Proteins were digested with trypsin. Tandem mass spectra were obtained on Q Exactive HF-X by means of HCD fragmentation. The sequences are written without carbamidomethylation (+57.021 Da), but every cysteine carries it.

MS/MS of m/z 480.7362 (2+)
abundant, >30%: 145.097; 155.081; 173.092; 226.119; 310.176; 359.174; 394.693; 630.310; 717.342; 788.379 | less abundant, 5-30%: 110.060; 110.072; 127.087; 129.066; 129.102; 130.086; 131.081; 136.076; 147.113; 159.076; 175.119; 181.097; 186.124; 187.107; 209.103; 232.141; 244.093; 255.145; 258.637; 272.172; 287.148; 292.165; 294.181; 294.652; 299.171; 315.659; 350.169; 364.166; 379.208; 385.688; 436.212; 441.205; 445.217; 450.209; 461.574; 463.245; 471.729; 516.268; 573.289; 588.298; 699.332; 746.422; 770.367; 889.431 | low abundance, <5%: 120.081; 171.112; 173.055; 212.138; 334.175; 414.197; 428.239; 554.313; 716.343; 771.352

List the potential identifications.
ATASGGHFGR
Certainty: 99%

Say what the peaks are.
y1 +R 175.119
y2 +G 232.141
y3 +F 379.208
y4 +H 516.268
y5 +G 573.289
y5^2 287.148
y6 +G 630.310
y6^2 315.659
y7 +S 717.342
y7^2 359.174
y8 +A 788.379
y8^2 394.693
y9 +T 889.431
y9^2 445.217
b2 +AT 173.092
y7-H2O 699.332
y7-H2O^2 350.169
y8-H2O 770.367
y8-NH3 771.352
y8-H2O^2 385.688
y9-H2O^2 436.212
b2-H2O 155.081
b3-H2O 226.119
a2 145.097
parent-H2O^2 471.729
internal AS-CO 131.081
internal AS 159.076
immonium H 110.072
immonium F 120.081

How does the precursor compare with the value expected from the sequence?
The deviation from the calculated m/z of 480.7359 is +0.5 ppm.

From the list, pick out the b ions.
b2.